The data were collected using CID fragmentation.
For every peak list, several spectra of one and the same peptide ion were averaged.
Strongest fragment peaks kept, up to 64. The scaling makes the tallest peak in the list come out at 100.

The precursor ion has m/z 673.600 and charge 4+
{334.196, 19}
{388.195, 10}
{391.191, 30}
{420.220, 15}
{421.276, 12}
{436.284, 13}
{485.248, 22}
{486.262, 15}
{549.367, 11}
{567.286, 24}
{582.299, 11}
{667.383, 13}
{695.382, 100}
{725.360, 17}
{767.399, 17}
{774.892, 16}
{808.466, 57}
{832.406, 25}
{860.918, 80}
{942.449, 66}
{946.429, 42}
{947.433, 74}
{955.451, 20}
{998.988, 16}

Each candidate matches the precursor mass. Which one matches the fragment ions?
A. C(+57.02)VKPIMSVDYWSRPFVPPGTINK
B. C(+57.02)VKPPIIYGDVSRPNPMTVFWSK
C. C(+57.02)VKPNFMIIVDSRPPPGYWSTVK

C(+57.02)VKPPIIYGDVSRPNPMTVFWSK, choice B. Matched ions (b and y): 2 for A, 15 for B and 2 for C.

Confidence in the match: 0.99
Labelled peaks: 420.220 y3, 567.286 y4, 767.399 y6, 725.360 y12++, 774.892 y13++, 832.406 y14++, 860.918 y15++, 942.449 y16++, 998.988 y17++, 388.195 b3, 485.248 b4, 582.299 b5, 695.382 b6, 808.466 b7, 486.262 b8++, 667.383 a6, 421.276 int(PPII), 436.284 int(KPPI)